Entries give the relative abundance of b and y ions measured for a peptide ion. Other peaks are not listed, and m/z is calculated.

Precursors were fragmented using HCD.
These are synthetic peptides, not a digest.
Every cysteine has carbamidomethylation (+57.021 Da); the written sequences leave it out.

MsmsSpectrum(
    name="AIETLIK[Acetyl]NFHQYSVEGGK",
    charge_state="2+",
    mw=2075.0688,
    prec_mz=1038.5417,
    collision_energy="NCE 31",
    mz_array=np.array([1435.696, 1265.591, 415.219, 261.156, 1004.480, 390.198, 185.128, 576.299, 881.960, 1548.781, 528.303, 739.362, 1151.548, 204.134, 718.352, 867.421, 641.387, 1500.785, 831.436, 147.113]),
    intensity_array=np.array([100, 89, 76, 68, 54, 53, 48, 46, 43, 36, 26, 25, 24, 19, 19, 18, 16, 16, 15, 12]),
    annotation=["y(12)", "y(11)", "b(4)", "y(3)", "y(9)", "y(4)", "b(2)", "y(6)", "y(15)(2+)", "y(13)", "b(5)", "y(7)", "y(10)", "y(2)", "y(12)(2+)", "y(8)", "b(6)", "b(12)", "y(14)(2+)", "y(1)"]
)

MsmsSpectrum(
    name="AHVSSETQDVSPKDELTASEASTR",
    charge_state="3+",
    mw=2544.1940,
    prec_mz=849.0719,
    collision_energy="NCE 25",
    mz_array=np.array([209.103, 1119.522, 1169.056, 308.172, 702.852, 795.902, 822.395, 1076.006, 746.368, 840.385, 955.412, 1054.480]),
    intensity_array=np.array([100, 92, 83, 58, 25, 25, 17, 17, 8, 8, 8, 8]),
    annotation=["b(2)", "y(21)(2+)", "y(22)(2+)", "b(3)", "y(13)(2+)", "y(15)(2+)", "y(8)", "y(20)(2+)", "y(14)(2+)", "b(8)", "b(9)", "b(10)"]
)

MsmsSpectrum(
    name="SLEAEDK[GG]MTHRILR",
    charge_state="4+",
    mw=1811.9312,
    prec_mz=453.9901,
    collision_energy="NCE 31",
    mz_array=np.array([642.354, 706.875, 463.771, 742.394, 584.840, 398.251, 201.123, 495.265, 347.727, 175.119, 806.915, 390.229, 471.586, 538.279, 279.198, 428.572, 330.166, 401.287]),
    intensity_array=np.array([100, 94, 76, 60, 54, 53, 48, 40, 18, 15, 13, 11, 11, 10, 9, 9, 7, 5]),
    annotation=["y(9)(2+)", "y(10)(2+)", "y(7)(2+)", "y(11)(2+)", "y(8)(2+)", "y(6)(2+)", "b(2)", "y(11)(3+)", "y(5)(2+)", "y(1)", "y(12)(2+)", "y(8)(3+)", "y(10)(3+)", "y(12)(3+)", "y(4)(2+)", "y(9)(3+)", "b(3)", "y(3)"]
)

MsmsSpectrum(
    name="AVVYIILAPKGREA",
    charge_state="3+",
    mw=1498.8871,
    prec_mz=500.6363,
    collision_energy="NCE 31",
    mz_array=np.array([657.368, 171.113, 615.864, 534.332, 728.405, 665.398, 841.489, 477.790, 534.844, 954.573, 421.248, 329.188, 364.706, 270.181, 1067.657, 432.220, 1068.682, 714.932, 280.661]),
    intensity_array=np.array([100, 77, 72, 66, 66, 60, 57, 47, 37, 34, 22, 21, 17, 14, 11, 6, 5, 2, 1]),
    annotation=["y(6)", "b(2)", "y(11)(2+)", "y(10)(2+)", "y(7)", "y(12)(2+)", "y(8)", "y(9)(2+)", "b(10)(2+)", "y(9)", "y(8)(2+)", "y(6)(2+)", "y(7)(2+)", "b(3)", "y(10)", "y(4)", "b(10)", "y(13)(2+)", "y(5)(2+)"]
)

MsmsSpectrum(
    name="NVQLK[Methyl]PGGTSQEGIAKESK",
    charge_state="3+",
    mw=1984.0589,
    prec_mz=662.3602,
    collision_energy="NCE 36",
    mz_array=np.array([732.425, 886.481, 214.119, 562.320, 342.177, 234.145, 861.468, 1388.702, 491.282, 765.910, 363.187, 694.854, 822.452, 455.261, 147.113, 366.716, 675.404, 989.526, 996.547, 909.515, 1076.558, 1124.606, 538.783, 1310.670, 646.328]),
    intensity_array=np.array([100, 82, 74, 72, 63, 61, 58, 55, 47, 38, 30, 27, 27, 26, 15, 15, 14, 13, 13, 12, 11, 11, 10, 6, 4]),
    annotation=["y(7)", "y(17)(2+)", "b(2)", "y(5)", "b(3)", "y(2)", "y(8)", "y(14)", "y(4)", "y(15)(2+)", "y(3)", "y(14)(2+)", "y(16)(2+)", "b(4)", "y(1)", "y(7)(2+)", "y(6)", "y(9)", "b(10)", "b(9)", "y(10)", "b(11)", "y(10)(2+)", "b(13)", "y(13)(2+)"]
)

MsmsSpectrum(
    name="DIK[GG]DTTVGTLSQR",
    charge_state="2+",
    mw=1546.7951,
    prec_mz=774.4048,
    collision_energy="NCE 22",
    mz_array=np.array([660.349, 661.363, 1077.553, 471.256, 887.447, 760.431, 962.527, 861.479, 390.210, 716.891, 586.283, 503.294, 604.341, 687.331, 788.378, 1158.600, 303.178, 1319.691, 175.119, 1045.516, 944.468]),
    intensity_array=np.array([100, 73, 63, 32, 28, 26, 25, 22, 20, 14, 12, 11, 9, 9, 9, 8, 7, 7, 6, 6, 4]),
    annotation=["y(11)(2+)", "y(6)", "y(10)", "b(3)", "b(7)", "y(7)", "y(9)", "y(8)", "y(3)", "y(12)(2+)", "b(4)", "y(4)", "y(5)", "b(5)", "b(6)", "b(10)", "y(2)", "y(11)", "y(1)", "b(9)", "b(8)"]
)

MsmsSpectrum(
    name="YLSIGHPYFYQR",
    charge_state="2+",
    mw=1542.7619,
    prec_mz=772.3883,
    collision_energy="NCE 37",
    mz_array=np.array([873.425, 1067.506, 277.155, 1267.622, 175.119, 364.187, 1010.484, 776.373, 613.309, 466.241, 1180.590, 303.178, 437.216, 671.351, 505.746, 634.315, 690.857]),
    intensity_array=np.array([100, 28, 19, 18, 11, 11, 9, 8, 7, 5, 5, 3, 3, 3, 2, 2, 1]),
    annotation=["y(6)", "y(8)", "b(2)", "y(10)", "y(1)", "b(3)", "y(7)", "y(5)", "y(4)", "y(3)", "y(9)", "y(2)", "y(6)(2+)", "b(6)", "y(7)(2+)", "y(10)(2+)", "y(11)(2+)"]
)

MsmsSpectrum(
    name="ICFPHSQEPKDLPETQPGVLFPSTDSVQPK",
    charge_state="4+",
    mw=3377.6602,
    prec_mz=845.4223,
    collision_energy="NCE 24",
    mz_array=np.array([958.484, 954.451, 479.746, 1081.023, 1105.552, 1137.565, 553.280, 736.393, 1031.489, 1211.099, 721.018, 1218.636, 687.995, 244.166, 636.637, 758.712, 999.435, 861.431, 890.422, 274.122, 593.951, 774.399, 839.898, 840.086, 673.352, 726.851, 807.735, 1471.779, 372.224, 421.190, 558.325, 870.393]),
    intensity_array=np.array([100, 73, 39, 31, 30, 26, 17, 17, 16, 16, 14, 14, 11, 10, 9, 8, 8, 6, 6, 4, 4, 4, 4, 4, 3, 3, 3, 3, 2, 2, 2, 2]),
    annotation=["y(9)", "b(16)(2+)", "y(9)(2+)", "b(19)(2+)", "y(10)", "b(20)(2+)", "y(10)(2+)", "y(14)(2+)", "b(18)(2+)", "b(21)(2+)", "b(19)(3+)", "y(11)", "b(18)(3+)", "y(2)", "b(16)(3+)", "b(20)(3+)", "b(8)", "y(8)", "b(15)(2+)", "b(2)", "b(15)(3+)", "y(7)", "b(14)(2+)", "b(22)(3+)", "y(6)", "b(12)(2+)", "b(21)(3+)", "y(14)", "y(3)", "b(3)", "y(5)", "b(7)"]
)